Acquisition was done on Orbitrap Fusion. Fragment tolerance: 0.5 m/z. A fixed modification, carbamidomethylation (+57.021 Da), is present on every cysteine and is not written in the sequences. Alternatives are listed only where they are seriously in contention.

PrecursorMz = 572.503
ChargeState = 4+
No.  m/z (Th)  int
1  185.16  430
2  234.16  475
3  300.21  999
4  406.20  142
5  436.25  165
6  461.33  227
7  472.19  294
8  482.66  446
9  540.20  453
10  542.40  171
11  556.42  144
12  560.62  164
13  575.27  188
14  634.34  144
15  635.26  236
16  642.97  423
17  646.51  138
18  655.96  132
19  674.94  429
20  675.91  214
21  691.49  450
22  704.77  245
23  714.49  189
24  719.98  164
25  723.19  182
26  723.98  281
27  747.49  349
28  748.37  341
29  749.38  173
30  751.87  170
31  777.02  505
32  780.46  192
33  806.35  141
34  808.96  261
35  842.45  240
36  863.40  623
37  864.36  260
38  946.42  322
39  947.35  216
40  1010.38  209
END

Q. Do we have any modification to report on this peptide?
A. Yes, it carries a heavy SILAC label on K3, oxidation on M16 and a heavy SILAC label on R24.

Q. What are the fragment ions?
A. 185.16 (y1 +R[+10.0083]), 300.21 (y2 +D), 472.19 (y4 +GD), 635.26 (y5 +Y), 749.38 (y6 +N), 806.35 (y7 +G), 863.40 (y8 +G), 1010.38 (y9 +M[+15.9949]), 646.51 (y12(2+) +GSH), 674.94 (y13(2+) +G), 723.19 (y14(2+) +P), 482.66 (y14(3+)), 751.87 (y15(2+) +G), 780.46 (y16(2+) +G), 808.96 (y17(2+) +G), 842.45 (b10), 714.49 (y14-H2O(2+)), 556.42 (b6-H2O), 864.36 (y8+i)

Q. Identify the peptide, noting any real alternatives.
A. APK[+8.0142]PDGPGGGPGGSHM[+15.9949]GGNYGDDR[+10.0083]
Probability correct: 0.99
Next best: n/a

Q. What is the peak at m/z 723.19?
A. For m/z 723.19, the assignment is y14(2+): the last 14 residues (PGGSHMGGNYGDDR), charge 2+.

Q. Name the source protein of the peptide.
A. RNA-binding protein FUS (FUS, P35637), residues 449 to 472.